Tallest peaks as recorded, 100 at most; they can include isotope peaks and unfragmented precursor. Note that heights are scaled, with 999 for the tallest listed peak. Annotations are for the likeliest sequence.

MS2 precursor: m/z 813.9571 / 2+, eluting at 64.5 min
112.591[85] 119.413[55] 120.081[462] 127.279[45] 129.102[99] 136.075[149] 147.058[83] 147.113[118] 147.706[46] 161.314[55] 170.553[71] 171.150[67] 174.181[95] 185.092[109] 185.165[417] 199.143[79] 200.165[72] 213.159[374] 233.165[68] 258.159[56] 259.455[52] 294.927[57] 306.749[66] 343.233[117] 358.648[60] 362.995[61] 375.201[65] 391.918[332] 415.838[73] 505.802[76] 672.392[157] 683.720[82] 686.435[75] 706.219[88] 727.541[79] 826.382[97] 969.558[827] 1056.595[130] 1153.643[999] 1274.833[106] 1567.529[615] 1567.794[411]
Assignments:
| m/z | ion |
|---|---|
| 147.113 | y1 +K |
| 343.233 | y3 +PV |
| 672.392 | y6 +SEL |
| 969.558 | y9 +PSL |
| 1056.595 | y10 +S |
| 1153.643 | y11 +P |
| 213.159 | b2 +VL |
| 129.102 | y1-H2O |
| 185.165 | a2 |
| 185.092 | PS internal |
| 375.201 | LFN internal |
| 120.081 | imm F |
Peptide call: VLFNPSPSLSELPVK
Match confidence: 99%
Mods: none; Formula: C76H123N17O22; Theoretical neutral mass: 1625.9029 Da; Share of listed intensity explained: 54%; Bonds covered: 7 of 14; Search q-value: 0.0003; From protein: Putative udp-glucose glycoprotein:glucosyltransferase (A0A3Q0KM82); Location: 1162-1176; Taxon: Schistosoma mansoni

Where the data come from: The material is from Schistosoma mansoni. Sample conditions: material: esophageal fragment of adult worm; time: adult, 45 days after mouse infection. Digested with trypsin. MS instrument: Q Exactive HF.